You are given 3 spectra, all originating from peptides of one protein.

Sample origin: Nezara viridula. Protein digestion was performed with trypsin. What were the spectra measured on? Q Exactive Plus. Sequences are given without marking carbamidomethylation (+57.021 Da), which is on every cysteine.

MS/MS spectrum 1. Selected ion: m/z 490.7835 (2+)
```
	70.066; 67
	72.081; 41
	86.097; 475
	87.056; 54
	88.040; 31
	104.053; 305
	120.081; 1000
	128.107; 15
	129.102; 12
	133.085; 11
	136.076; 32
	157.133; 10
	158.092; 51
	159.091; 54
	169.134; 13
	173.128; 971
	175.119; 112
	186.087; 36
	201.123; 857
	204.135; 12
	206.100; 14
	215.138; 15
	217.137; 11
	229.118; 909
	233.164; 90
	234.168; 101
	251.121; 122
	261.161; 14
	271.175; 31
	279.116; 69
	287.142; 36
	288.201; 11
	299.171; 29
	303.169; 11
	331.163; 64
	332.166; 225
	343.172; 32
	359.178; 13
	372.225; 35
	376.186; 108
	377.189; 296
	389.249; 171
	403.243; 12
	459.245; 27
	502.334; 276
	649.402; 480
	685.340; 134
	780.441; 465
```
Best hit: SLMFITLR (confidence 99%)
Marked peaks: imm F at 120.081, a(2) at 173.128, b(2) at 201.123, y(5) at 649.402, imm L/I at 86.097, y(6) at 780.441, imm M at 104.053, y(4) at 502.334, b(3) at 332.166, y(3) at 389.249, MF-28 internal at 251.121, y(1) at 175.119, FI-28 internal at 233.164, MF internal at 279.116, y(1)-17 at 158.092, y(3)-17 at 372.225, y(2)-17 at 271.175, IT internal at 215.138, FI internal at 261.161, y(2) at 288.201

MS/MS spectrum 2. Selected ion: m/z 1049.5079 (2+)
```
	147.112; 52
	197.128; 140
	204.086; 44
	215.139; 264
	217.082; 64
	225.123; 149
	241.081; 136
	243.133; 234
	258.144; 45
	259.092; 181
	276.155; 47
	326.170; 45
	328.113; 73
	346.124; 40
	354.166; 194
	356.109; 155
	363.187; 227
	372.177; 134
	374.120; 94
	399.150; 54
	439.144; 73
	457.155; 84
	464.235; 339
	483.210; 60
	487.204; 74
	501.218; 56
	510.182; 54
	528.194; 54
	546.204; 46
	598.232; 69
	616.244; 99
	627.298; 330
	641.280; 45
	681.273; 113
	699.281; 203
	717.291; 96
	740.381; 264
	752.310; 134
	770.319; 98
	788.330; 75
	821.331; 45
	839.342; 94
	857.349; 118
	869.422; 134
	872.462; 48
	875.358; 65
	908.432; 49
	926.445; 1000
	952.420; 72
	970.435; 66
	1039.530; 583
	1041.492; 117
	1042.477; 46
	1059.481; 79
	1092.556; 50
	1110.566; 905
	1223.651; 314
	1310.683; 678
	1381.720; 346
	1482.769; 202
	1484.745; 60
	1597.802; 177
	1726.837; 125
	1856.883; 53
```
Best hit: ELEEDTASLALGELYTSEK (confidence 99%)
Marked peaks: y(8) at 926.445, y(10) at 1110.566, y(12) at 1310.683, y(9) at 1039.530, y(13) at 1381.720, y(4) at 464.235, y(5) at 627.298, y(11) at 1223.651, y(6) at 740.381, a(2) at 215.139, b(2) at 243.133, y(3) at 363.187, b(6)-18 at 699.281, y(14) at 1482.769, b(3)-18 at 354.166, EE internal at 259.092, y(15) at 1597.802, EED-18 internal at 356.109, b(2)-18 at 225.123, EE-18 internal at 241.081, y(7) at 869.422, b(3) at 372.177, y(16) at 1726.837, b(8)-18 at 857.349, b(5) at 616.244, b(7)-18 at 770.319, b(6) at 717.291, EED internal at 374.120, b(10) at 1059.481, b(7) at 788.330, LEED internal at 487.204, EDT-18 internal at 328.113, b(5)-18 at 598.232, b(9)-18 at 970.435, b(8) at 875.358, DT internal at 217.082, b(4)-18 at 483.210, b(4) at 501.218, y(1) at 147.112, y(10)-18 at 1092.556, y(8)-18 at 908.432, y(2) at 276.155, y(2)-18 at 258.144, EDT internal at 346.124

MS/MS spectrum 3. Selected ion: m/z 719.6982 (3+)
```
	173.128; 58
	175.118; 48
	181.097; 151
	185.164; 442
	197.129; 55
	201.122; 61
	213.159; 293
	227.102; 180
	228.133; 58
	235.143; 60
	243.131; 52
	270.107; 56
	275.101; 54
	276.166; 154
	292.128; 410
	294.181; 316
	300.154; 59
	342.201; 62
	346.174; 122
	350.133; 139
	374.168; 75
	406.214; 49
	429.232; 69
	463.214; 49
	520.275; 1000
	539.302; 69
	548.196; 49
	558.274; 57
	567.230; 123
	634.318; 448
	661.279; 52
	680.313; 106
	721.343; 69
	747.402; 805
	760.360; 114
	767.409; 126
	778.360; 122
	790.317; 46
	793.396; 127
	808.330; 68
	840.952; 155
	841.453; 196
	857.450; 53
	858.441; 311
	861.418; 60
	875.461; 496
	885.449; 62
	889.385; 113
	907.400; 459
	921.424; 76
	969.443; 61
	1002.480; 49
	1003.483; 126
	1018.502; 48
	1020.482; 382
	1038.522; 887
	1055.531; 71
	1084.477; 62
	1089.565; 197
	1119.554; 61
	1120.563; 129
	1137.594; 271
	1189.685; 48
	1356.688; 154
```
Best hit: VLESEYGELVYQLNPEFK (confidence 99%)
Marked peaks: y(4) at 520.275, y(8) at 1038.522, y(6) at 747.402, y(7) at 875.461, b(8) at 907.400, y(5) at 634.318, a(2) at 185.164, YQ internal at 292.128, b(9) at 1020.482, y(2) at 294.181, y(7)-17 at 858.441, b(2) at 213.159, y(9) at 1137.594, PE internal at 227.102, EYG internal at 350.133, y(9)-17 at 1120.563, b(7) at 778.360, b(8)-18 at 889.385, PEF internal at 374.168, b(6) at 721.343, b(4) at 429.232, b(3) at 342.201, b(10) at 1119.554, GEL internal at 300.154, LN internal at 228.133, b(5) at 558.274, y(7)-18 at 857.450, LE internal at 243.131, YGEL internal at 463.214, b(9)-18 at 1002.480

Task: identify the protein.
Asparagine--tRNA ligase, cytoplasmic (NEZAVI_LOCUS14641, A0A9P0HSB9).

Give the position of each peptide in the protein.
ELEEDTASLALGELYTSEK (4-22), SLMFITLR (151-158), VLESEYGELVYQLNPEFK (373-390).

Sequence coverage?
Coverage = 45/556 residues = 8%.